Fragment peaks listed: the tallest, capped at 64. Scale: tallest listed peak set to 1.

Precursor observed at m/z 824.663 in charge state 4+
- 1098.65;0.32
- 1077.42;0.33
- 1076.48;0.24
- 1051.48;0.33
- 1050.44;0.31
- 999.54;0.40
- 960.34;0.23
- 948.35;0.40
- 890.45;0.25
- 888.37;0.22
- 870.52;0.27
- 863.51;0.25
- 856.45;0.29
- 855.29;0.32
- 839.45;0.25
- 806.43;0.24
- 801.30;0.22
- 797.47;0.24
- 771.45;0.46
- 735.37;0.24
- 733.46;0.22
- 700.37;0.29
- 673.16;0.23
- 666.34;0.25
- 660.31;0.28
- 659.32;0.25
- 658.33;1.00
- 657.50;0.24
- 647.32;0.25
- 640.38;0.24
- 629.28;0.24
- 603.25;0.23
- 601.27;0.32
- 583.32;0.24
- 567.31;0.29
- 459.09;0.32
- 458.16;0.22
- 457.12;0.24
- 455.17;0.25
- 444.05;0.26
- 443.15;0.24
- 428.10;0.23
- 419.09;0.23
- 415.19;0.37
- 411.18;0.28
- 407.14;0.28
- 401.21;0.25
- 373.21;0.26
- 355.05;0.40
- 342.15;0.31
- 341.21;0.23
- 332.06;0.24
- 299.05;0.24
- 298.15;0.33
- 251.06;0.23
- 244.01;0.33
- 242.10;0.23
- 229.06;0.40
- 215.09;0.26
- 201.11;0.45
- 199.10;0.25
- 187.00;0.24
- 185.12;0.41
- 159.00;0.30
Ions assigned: none
Peptide call: unknown
Neutral mass: 3294.623 Da

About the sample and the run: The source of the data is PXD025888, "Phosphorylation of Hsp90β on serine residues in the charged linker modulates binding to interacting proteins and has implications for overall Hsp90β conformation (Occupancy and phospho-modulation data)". Organism(s): Homo sapiens. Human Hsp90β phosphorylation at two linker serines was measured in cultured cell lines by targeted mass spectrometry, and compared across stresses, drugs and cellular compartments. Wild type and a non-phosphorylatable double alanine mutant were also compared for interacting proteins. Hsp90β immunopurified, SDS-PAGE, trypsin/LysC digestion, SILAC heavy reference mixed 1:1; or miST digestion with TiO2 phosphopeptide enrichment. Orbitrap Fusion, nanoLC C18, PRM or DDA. Instrument of acquisition: Orbitrap Fusion. MS2 resolution: low (0.5 m/z tolerance).